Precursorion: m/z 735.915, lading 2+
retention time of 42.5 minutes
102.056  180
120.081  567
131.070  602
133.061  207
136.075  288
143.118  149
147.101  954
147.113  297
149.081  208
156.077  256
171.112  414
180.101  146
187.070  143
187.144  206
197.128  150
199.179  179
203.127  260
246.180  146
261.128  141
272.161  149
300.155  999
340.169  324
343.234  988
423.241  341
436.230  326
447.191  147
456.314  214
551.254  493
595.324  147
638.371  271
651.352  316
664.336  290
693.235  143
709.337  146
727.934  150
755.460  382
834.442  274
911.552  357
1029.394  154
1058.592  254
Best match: IGEIM[+15.9949]GVAVEIPVK (99%)
Chemical formula: C66H115N15O20S
Monoisotopic mass: 1469.8164 Da
Matched intensity: 38%
Cleavages seen: 9 of 13
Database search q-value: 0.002
Precursor neutral mass: 1469.815 Da
Residues whose order the peaks leave open: I1-G2, G6-V7, A8-E10
Peak identities:
  102.056 imm E
  143.118 a2+
  147.113 y1+
  171.112 b2+
  246.180 y2+
  272.161 a3+
  300.155 b3+
  343.234 y3+
  447.191 int(GEIM[+15.9949])
  456.314 y4+
  755.460 y7+
  911.552 y9+
  1058.592 y10+

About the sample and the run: Proteolysis: trypsin. Instrument used: Q Exactive HF. Fragmentation used: HCD.